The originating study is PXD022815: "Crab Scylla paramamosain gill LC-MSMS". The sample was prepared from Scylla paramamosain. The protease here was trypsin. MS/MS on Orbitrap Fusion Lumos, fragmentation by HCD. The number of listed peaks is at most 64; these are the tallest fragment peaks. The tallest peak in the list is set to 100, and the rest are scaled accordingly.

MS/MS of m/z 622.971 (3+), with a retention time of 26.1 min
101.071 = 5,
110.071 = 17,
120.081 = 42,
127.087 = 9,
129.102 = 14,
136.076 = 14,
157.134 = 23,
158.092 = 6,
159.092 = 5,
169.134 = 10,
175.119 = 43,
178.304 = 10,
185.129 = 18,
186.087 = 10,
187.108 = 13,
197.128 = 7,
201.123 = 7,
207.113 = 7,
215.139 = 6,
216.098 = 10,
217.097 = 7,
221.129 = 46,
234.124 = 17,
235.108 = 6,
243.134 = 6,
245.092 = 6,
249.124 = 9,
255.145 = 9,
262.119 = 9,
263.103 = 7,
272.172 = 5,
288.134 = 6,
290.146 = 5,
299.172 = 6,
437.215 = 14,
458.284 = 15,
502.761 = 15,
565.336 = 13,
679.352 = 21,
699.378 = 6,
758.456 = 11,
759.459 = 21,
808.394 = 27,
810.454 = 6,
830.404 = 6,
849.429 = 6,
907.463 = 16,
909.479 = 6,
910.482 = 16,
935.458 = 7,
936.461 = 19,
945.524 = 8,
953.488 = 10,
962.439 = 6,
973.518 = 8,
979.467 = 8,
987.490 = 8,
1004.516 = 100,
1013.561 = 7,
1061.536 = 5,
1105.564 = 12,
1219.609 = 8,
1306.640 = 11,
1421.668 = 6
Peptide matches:
1. IANFDSNTPVENKFDR (very high, 99%)
Chemical formula: C81H123N23O28
Share of listed intensity explained: 54%
Cleavages seen: 13 of 15
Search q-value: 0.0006
Taxon: Scylla paramamosain
Observed mass: 1865.891 Da
Termini: one end was not made by the enzyme
Residues whose order the peaks leave open: I1-A2, N12-K13
Fragment matches:
120.081	immonium F
157.134	a2
158.092	y1-NH3
169.134	internal-PV-CO
175.119	y1
185.129	b2
186.087	internal-AN
197.128	internal-PV
216.098	internal-NT
234.124	internal-NF-CO
235.108	internal-FD-CO
262.119	internal-NF
263.103	internal-FD
290.146	y2
299.172	b3
437.215	y3
502.761	y8 2+
679.352	y5
808.394	y6
907.463	y7
987.490	y8-NH3
1004.516	y8
1105.564	y9
1219.609	y10
1306.640	y11
1421.668	y12